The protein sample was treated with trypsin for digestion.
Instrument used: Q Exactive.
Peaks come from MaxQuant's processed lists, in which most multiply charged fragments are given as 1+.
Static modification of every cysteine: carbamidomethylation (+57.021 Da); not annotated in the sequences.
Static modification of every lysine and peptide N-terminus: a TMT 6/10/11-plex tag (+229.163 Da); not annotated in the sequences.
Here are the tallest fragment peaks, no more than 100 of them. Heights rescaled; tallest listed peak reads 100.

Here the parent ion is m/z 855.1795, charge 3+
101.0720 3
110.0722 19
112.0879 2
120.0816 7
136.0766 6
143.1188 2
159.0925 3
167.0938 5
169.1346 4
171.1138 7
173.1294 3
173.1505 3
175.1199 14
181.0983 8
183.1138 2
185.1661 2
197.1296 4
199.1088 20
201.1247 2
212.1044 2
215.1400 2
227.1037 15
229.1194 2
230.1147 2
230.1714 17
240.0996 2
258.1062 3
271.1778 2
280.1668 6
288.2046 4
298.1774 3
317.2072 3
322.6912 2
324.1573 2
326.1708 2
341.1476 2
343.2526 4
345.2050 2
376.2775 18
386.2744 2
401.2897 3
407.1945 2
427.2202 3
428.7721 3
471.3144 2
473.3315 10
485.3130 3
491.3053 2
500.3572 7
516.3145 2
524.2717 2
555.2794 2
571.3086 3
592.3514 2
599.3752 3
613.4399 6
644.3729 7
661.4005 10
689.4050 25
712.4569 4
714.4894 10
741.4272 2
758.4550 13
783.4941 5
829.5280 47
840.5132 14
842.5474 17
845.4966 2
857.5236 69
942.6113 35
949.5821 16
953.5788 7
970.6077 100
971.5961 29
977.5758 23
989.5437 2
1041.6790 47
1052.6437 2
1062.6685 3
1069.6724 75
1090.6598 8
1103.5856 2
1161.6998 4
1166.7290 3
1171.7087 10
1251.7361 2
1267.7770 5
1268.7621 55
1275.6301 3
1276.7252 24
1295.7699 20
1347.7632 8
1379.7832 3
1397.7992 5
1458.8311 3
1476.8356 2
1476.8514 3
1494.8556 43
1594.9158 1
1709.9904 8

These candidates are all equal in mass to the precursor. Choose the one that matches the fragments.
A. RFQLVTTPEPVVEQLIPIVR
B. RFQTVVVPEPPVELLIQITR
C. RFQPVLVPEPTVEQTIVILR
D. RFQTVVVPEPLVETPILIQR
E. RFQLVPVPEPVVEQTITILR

Option C: RFQPVLVPEPTVEQTIVILR.

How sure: 0.99
Ions assigned:
mz,ion
101.0720,imm. Q
112.0879,imm. R-17
120.0816,imm. F
169.1346,PV-28 internal
171.1138,PT-28 internal
173.1294,TV-28 internal
175.1199,y1
181.0983,PT-18 internal
183.1138,TV-18 internal
197.1296,PV internal
199.1088,PT internal
201.1247,TV internal
212.1044,QT-18 internal
215.1400,TI internal
227.1037,PE internal
229.1194,VE internal
230.1147,QT internal
230.1714,tag ion
271.1778,y2-17
280.1668,PTV-18 internal
288.2046,y2
298.1774,PTV internal
322.6912,b3-17^2+
324.1573,PEP internal
326.1708,VPE internal
386.2744,b1
401.2897,y3
427.2202,EPTV internal
500.3572,y4
516.3145,b2-17
524.2717,PEPTV internal
555.2794,PTVEQ internal
613.4399,y5
644.3729,b3-17
661.4005,b3
714.4894,y6
741.4272,b4-17
758.4550,b4
829.5280,a5
842.5474,y7
845.4966,y15-17^2+
857.5236,b5
942.6113,a6
953.5788,b6-17
970.6077,b6
971.5961,y8
1041.6790,a7
1052.6437,b7-17
1069.6724,b7
1166.7290,b8
1171.7087,y10
1251.7361,y11-17
1267.7770,a9
1268.7621,y11
1295.7699,b9
1379.7832,y12-18
1397.7992,y12
1476.8356,b11-17
1494.8556,y13